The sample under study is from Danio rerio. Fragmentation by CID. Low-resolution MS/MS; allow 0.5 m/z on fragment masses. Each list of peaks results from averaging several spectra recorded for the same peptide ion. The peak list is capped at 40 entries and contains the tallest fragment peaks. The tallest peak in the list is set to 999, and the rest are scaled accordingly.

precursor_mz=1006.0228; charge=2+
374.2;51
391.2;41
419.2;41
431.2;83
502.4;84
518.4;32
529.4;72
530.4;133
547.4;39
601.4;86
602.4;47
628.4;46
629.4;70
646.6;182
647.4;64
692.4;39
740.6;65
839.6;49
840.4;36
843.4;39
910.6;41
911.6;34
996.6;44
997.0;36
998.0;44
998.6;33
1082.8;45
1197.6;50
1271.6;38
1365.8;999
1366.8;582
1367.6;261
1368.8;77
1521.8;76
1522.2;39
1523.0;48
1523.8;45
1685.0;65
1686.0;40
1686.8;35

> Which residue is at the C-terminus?
Lysine, written K.

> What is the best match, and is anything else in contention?
1. VQVYGVPADTAAVETSYIK: 0.99

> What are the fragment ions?
1365.8 → y(13)
1366.8 → y(13) iso1
646.6 → b(6)
530.4 → b(5)-NH3
1521.8 → y(15)
529.4 → b(5)-H2O
629.4 → b(6)-NH3
1685.0 → y(16)
740.6 → y(6)
647.4 → b(6) iso1
1197.6 → y(11)
839.6 → y(7)
628.4 → b(6)-H2O
1082.8 → y(10)
910.6 → y(8)
1686.0 → y(16) iso1
547.4 → b(5)
843.4 → y(16)^2
1271.6 → b(13)

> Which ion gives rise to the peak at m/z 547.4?
m/z 547.4 is assigned as b(5), that is, the first 5 residues (VQVYG), charge 1+.

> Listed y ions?
y6, y7, y8, y10, y11, y13, y15 and y16.

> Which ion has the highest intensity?
m/z 1365.8 is identified as y(13), representing the last 13 residues (PADTAAVETSYIK), charge 1+.